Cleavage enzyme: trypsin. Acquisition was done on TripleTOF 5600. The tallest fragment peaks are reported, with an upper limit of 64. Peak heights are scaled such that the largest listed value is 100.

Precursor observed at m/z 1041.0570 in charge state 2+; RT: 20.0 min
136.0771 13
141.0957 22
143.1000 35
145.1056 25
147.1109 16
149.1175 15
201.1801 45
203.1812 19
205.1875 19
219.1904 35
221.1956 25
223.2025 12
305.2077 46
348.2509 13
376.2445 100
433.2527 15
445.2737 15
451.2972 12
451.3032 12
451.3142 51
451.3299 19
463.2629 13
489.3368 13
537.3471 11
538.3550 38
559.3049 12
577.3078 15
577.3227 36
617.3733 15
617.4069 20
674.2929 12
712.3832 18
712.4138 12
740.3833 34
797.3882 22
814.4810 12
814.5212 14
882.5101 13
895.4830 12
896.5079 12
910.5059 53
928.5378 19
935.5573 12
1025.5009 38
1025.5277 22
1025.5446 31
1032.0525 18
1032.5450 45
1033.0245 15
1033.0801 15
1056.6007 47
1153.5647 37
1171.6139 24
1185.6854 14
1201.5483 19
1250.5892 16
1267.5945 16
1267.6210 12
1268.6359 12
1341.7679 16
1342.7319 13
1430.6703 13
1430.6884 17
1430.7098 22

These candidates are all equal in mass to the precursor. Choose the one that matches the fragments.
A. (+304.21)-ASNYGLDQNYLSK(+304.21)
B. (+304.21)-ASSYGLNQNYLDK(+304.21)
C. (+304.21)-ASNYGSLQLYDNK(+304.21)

The peptide is (+304.21)-ASNYGLDQNYLSK(+304.21) (A).

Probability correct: 99%
Labelled peaks: 451.3142 (y1), 538.3550 (y2), 928.5378 (y5), 1056.6007 (y6), 1171.6139 (y7), 376.2445 (b1), 577.3227 (b3), 740.3833 (b4), 910.5059 (b6), 1025.5277 (b7), 1153.5647 (b8), 1267.6210 (b9), 1430.6884 (b10), 577.3078 (y7-H2O++), 445.2737 (b2-H2O), 559.3049 (b3-H2O), 1250.5892 (b9-NH3), 348.2509 (a1), 1032.0525 (parent-H2O++), 1032.5450 (parent-NH3++), 136.0771 (immonium Y)